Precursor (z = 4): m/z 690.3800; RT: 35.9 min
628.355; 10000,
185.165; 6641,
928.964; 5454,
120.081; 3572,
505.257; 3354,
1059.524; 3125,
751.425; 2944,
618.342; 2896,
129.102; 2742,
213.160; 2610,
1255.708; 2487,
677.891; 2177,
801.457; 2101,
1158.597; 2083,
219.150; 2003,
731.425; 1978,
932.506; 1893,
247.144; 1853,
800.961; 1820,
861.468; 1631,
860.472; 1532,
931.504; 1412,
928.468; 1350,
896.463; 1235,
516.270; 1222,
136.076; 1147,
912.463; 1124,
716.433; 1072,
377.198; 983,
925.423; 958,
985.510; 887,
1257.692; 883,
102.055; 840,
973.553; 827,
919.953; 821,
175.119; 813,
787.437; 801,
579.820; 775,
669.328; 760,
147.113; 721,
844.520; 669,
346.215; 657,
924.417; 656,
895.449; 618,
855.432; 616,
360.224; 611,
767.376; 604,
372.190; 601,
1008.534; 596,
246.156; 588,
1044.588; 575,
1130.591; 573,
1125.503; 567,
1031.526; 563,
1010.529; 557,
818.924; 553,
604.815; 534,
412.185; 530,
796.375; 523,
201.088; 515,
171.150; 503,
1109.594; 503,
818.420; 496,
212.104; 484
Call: GGDGIARIDGFVVFVPNAEKGSVINVK (very strong, 99%)
Calculated mass: 2757.4814 Da | Explained intensity: 44% | Backbone bonds with an ion: 13 of 26 | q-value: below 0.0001 | Protein: TRAM domain-containing protein (MMP0076, Q6M142) | Position in protein: 29-55 | Species: Methanococcus maripaludis | Measured neutral mass: 2757.491 Da
Assignments: 102.06 [E immonium] | 120.08 [F immonium] | 129.10 [y1-H2O] | 147.11 [y1] | 346.22 [FVV internal] | 360.22 [y3] | 412.19 [PNAE internal] | 579.82 [y11++] | 628.36 [y12++] | 677.89 [y13++] | 716.43 [y7] | 751.43 [y14++] | 800.96 [y15++] | 801.46 [y15++ isotope] | 844.52 [y8] | 855.43 [b9] | 912.46 [b10] | 973.55 [y9] | 1031.53 [a11] | 1059.52 [b11] | 1130.59 [a12] | 1158.60 [b12] | 1255.71 [y12]
Probably mixed in: VIGYKEM(+15.99)GLEAELIQMAR (3+, m/z 689.69): 175.12 [y1] | 213.16 [b2] | 246.16 [y2] | 377.20 [y3] | 505.26 [y4] | 618.34 [y5] | 731.43 [y6] | 860.47 [y7] | 931.50 [y8]

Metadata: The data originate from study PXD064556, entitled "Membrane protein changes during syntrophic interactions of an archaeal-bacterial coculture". The study covers Nitratidesulfovibrio vulgaris str. Hildenborough and Methanococcus maripaludis S2. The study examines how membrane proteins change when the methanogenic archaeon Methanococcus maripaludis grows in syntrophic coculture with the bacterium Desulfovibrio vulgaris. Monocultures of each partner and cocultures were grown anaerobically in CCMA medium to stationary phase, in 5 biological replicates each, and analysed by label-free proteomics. Sample details: treatment: monoculture; material: whole cells; medium: CCMA medium, anaerobic, 37 °C; time: stationary phase. Enzyme used for proteolysis: trypsin. Measured on Orbitrap Exploris 480 (HCD).